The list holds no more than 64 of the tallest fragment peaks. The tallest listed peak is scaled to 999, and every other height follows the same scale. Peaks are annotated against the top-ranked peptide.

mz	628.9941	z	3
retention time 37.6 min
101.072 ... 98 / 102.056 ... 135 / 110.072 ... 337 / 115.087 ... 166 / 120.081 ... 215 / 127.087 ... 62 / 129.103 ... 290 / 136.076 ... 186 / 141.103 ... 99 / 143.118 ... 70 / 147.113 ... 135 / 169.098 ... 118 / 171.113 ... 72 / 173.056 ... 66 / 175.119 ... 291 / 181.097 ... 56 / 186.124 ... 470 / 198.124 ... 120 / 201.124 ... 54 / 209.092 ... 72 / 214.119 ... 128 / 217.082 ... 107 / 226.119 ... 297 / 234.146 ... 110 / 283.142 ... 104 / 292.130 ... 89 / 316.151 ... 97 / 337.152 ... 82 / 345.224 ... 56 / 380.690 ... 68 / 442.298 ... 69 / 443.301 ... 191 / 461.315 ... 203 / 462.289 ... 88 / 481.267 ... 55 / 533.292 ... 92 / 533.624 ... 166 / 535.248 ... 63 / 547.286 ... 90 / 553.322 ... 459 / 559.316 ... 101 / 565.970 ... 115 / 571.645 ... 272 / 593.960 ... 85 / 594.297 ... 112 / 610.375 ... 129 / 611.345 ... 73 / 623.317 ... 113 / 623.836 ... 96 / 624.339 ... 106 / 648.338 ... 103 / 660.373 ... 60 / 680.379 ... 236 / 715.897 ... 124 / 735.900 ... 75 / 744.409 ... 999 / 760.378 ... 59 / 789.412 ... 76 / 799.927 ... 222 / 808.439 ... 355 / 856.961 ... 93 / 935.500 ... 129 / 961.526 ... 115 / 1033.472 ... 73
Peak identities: Imm-Q 101.072 | Imm-E 102.056 | Imm-H 110.072 | b1 173.056 | y1 175.119 | int PQG 283.142 | y9++ 481.267 | y5 553.322 | y10++ 559.316 | y16+++ 571.645 | precursor-NH3+++ 623.317 | y11++ 623.836 | y11++ isotope 624.339 | y12++ 680.379 | y13++ 715.897 | y14-NH3++ 735.900 | y14++ 744.409 | y15-NH3++ 799.927 | y15++ 808.439 | y16++ 856.961 | y9 961.526
Plausible peptides:
  [Carbamyl]-EPQGALERPPVDHGLAR [confident, 99%]
Chemical formula: C80H129N27O26
Theoretical neutral mass: 1883.9602 Da
Explained intensity: 46%
Cleavages seen: 10 of 16
Protein's organism: Homo sapiens
Neutral mass: 1883.960 Da
Order not shown by the fragments: P9-D12, H13-A16

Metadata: The biological material was derived from Homo sapiens. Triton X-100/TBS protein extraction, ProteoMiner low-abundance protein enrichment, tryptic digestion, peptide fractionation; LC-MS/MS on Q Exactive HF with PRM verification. Recorded for this sample: material: liver tissue; method: LC-MS/MS, Q Exactive HF. Cleavage enzyme: trypsin. For these spectra the fragmentation method was HCD.